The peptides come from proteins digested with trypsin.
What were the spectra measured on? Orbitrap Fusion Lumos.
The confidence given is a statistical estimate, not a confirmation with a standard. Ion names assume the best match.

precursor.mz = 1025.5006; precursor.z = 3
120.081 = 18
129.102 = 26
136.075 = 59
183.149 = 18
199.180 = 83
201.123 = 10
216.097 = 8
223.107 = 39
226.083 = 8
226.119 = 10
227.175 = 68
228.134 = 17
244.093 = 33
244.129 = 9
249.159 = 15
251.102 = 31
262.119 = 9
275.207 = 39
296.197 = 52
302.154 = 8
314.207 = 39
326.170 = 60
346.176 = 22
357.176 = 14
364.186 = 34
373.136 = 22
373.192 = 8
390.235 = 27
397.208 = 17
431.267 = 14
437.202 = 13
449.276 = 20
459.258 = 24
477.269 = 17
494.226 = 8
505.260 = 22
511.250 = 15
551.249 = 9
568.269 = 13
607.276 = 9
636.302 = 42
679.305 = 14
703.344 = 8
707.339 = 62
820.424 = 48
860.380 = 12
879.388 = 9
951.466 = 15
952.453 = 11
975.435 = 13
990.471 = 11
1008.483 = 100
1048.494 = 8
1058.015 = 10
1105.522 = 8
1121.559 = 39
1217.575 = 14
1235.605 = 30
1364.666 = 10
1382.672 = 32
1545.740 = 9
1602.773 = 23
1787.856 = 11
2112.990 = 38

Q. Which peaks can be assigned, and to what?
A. 1008.483 y9 | 199.180 a2 | 227.175 b2 | 707.339 y6 | 326.170 PLD internal | 136.075 imm Y | 296.197 b3-H2O | 820.424 y7 | 636.302 y5 | 223.107 SY-CO internal | 314.207 b3 | 1121.559 y10 | 275.207 y2 | 2112.990 y19 | 364.186 LSY internal | 244.093 NE internal | 1382.672 y12 | 251.102 SY internal | 1235.605 y11 | 390.235 y3 | 129.102 y1-H2O | 459.258 b4-H2O | 1602.773 y14 | 505.260 y4 | 346.176 LSY-H2O internal | 373.136 NEE internal | 449.276 a4 | 120.081 imm F | 228.134 IN internal | 477.269 b4 | 397.208 PLDA internal | 511.250 PLDAN internal | 951.466 y8 | 357.176 INE internal | 568.269 PLDANG internal | 990.471 y9-H2O | 1787.856 y16 | 1364.666 y12-H2O | 201.123 LS internal | 1545.740 y13 | 262.119 FN internal | 244.129 y4-H2O++ | 226.083 NE-H2O internal | 302.154 LGM internal | 216.097 NE-CO internal | 373.192 GMLA internal | 1048.494 y19-NH3++

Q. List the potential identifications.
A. LLSYINEEPLDANGYFNLGMLAMDDKK
How sure: confident, 99%

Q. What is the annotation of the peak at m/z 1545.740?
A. Assignment for m/z 1545.740: y13, i.e. the last 13 residues (YFNLGMLAMDDKK), charge 1+.

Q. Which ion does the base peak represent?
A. m/z 1008.483 is y9: the last 9 residues (GMLAMDDKK), charge 1+.